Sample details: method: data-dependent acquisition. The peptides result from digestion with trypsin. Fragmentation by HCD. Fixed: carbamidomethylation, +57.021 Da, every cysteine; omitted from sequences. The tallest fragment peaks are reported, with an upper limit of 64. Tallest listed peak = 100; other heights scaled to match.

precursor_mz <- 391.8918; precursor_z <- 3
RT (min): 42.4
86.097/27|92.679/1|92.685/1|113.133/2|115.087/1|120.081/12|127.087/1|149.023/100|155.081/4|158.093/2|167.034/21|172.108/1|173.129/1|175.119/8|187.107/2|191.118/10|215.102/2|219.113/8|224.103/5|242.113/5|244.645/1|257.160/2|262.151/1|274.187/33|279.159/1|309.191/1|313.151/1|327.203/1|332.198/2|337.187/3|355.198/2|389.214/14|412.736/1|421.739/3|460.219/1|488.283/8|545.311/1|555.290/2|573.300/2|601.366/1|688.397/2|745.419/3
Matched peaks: 175.119 is y1 +R, 274.187 is y2 +V, 389.214 is y3 +D, 488.283 is y4 +V, 244.645 is y4²⁺, 601.366 is y5 +L, 688.397 is y6 +S, 745.419 is y7 +G, 421.739 is y8²⁺ +P, 219.113 is b2 +AF, 332.198 is b3 +L, 573.300 is b6 +PGS, 158.093 is y1-NH3, 257.160 is y2-NH3, 412.736 is y8-H2O²⁺, 555.290 is b6-H2O, 191.118 is a2, 545.311 is a6, 127.087 is int PG-CO, 155.081 is int PG, 187.107 is int VD-CO, 215.102 is int VD, 224.103 is int PGS-H2O, 242.113 is int PGS, 355.198 is int LPGS, 86.097 is imm L/I, 120.081 is imm F
Interpretation: AFLPGSLVDVR 99%
Modified residues: none
Elemental formula: C54H88N14O15
Theoretical neutral mass: 1172.6554 Da
Explained intensity: 54%
Bonds covered: 9 of 10
Observed mass: 1172.654 Da
Residues the ladder does not order: A1-F2